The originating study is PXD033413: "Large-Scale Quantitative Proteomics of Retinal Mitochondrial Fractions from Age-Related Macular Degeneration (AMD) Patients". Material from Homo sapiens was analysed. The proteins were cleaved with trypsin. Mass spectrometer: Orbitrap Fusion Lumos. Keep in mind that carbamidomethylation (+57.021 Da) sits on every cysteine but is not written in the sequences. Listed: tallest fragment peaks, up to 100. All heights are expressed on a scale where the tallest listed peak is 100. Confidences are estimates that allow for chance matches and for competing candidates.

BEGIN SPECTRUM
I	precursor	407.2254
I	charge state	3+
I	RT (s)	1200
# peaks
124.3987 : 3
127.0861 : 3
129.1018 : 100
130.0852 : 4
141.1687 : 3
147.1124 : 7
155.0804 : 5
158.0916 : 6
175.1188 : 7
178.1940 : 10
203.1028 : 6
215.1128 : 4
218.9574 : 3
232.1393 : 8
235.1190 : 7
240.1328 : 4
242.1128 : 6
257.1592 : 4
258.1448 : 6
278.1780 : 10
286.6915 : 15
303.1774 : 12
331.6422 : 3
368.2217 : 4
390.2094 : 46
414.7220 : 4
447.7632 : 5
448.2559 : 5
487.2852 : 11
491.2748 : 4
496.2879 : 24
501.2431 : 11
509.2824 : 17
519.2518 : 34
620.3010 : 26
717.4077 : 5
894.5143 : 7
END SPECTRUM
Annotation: 175.1188 y1, 232.1393 y2, 303.1774 y3, 390.2094 y4, 519.2518 y5, 620.3010 y6, 129.1018 b2++, 487.2852 b4, 158.0916 y1-NH3, 215.1128 y2-NH3, 501.2431 y5-H2O, 240.1328 internal KE-H2O, 258.1448 internal KE
Putative peptide: KKETITESAGR
Posterior probability: 99%
Formula: C50H90N16O19
Calculated monoisotopic mass: 1218.6568 Da
Cleavages seen: 8 of 10
Protein match: Calcium load-activated calcium channel (TMCO1, Q9UM00)
Protein positions: 104-114
Species: Homo sapiens